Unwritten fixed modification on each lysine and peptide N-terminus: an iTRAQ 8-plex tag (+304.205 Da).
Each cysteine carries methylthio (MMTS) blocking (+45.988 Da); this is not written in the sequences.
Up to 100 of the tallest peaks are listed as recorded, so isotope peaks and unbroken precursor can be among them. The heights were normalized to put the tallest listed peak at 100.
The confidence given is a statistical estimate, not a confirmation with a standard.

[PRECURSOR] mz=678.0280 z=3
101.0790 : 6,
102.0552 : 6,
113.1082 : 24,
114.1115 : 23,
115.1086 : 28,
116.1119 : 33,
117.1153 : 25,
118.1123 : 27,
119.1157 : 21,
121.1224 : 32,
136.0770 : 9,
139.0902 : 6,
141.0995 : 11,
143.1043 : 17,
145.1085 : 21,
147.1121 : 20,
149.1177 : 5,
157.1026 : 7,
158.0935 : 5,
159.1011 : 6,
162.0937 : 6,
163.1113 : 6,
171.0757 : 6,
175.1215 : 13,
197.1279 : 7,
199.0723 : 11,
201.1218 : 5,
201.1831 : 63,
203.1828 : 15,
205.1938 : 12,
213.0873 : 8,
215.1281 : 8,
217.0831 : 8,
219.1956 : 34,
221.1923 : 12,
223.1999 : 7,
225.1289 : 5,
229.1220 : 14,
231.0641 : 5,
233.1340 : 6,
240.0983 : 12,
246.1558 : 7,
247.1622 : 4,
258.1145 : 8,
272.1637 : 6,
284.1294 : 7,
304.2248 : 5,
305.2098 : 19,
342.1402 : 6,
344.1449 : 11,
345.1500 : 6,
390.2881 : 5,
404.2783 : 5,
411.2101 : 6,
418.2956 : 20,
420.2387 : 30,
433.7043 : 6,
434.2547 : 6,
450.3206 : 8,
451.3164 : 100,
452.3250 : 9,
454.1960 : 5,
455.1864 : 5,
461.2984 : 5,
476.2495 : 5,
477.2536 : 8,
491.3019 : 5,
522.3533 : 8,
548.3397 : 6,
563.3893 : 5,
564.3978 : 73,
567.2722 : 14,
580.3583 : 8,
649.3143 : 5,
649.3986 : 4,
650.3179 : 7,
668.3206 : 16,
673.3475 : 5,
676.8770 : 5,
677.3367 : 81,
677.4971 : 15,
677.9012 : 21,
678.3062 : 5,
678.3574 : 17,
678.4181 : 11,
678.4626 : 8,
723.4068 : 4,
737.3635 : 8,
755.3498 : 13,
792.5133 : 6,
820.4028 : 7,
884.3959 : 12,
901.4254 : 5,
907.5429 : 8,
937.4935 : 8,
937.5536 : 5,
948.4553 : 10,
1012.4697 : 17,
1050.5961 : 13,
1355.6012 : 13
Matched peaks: imm(E) at 102.0552 | reporter ion at 113.1082 | reporter ion at 114.1115 | reporter ion at 115.1086 | reporter ion at 116.1119 | reporter ion at 117.1153 | reporter ion at 118.1123 | reporter ion at 119.1157 | reporter ion at 121.1224 | tag ion at 305.2098 | LDD internal at 344.1449 | b1 at 420.2387 | y1 at 451.3164 | y2 at 564.3978 | b2 at 567.2722 | b3-H2O at 650.3179 | b3 at 668.3206 | b4 at 755.3498 | y4 at 792.5133 | b5-CH4SO at 820.4028 | b5 at 884.3959 | y5 at 907.5429 | b6-CH4SO at 948.4553 | b6 at 1012.4697 | b9 at 1355.6012
First choice: DM(ox)TSEQLDDILK
Assignment confidence: 0.99
Modified residues: oxidation on M2
Calculated mass: 2031.0655 Da
Error: -1.7 ppm
Bond coverage: 11 of 11
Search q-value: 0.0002
From protein: Sodium/potassium-transporting ATPase subunit alpha-1 (ATP1A1, P05023)
Residues: 672-683
Observed mass: 2031.062 Da

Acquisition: The biological material was derived from Homo sapiens. The sample: strain: Calu-3; material: cells. Proteolysis was carried out with trypsin. Data were collected on TripleTOF 5600.